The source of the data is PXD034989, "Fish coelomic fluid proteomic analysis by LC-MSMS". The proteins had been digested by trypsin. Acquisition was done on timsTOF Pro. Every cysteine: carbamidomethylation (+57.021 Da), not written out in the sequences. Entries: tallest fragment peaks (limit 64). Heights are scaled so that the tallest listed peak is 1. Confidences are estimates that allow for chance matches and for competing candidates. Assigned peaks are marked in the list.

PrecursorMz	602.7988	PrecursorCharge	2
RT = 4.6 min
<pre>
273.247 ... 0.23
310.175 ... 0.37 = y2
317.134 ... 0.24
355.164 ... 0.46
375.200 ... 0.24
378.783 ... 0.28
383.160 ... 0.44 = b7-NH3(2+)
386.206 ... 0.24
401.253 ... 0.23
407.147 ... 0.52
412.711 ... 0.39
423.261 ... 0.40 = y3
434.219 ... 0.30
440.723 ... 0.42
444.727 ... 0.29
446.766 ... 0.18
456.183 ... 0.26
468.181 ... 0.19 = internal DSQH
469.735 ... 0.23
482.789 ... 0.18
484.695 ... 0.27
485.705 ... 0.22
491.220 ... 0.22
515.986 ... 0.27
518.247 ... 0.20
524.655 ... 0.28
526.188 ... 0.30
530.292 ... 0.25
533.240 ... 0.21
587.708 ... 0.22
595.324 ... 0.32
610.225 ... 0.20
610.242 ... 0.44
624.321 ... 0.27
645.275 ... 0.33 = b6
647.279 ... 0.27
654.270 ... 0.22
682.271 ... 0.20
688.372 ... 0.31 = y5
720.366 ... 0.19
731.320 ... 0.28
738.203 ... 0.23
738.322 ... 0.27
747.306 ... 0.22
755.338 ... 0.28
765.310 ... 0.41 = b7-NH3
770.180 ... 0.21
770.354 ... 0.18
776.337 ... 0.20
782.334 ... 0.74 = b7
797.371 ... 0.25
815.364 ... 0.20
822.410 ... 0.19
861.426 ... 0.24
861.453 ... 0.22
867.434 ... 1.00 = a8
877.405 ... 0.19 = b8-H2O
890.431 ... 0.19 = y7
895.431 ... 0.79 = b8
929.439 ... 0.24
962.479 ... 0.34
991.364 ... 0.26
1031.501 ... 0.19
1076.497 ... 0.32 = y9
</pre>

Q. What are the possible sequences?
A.
#1 KDADSQHIYK - 0.98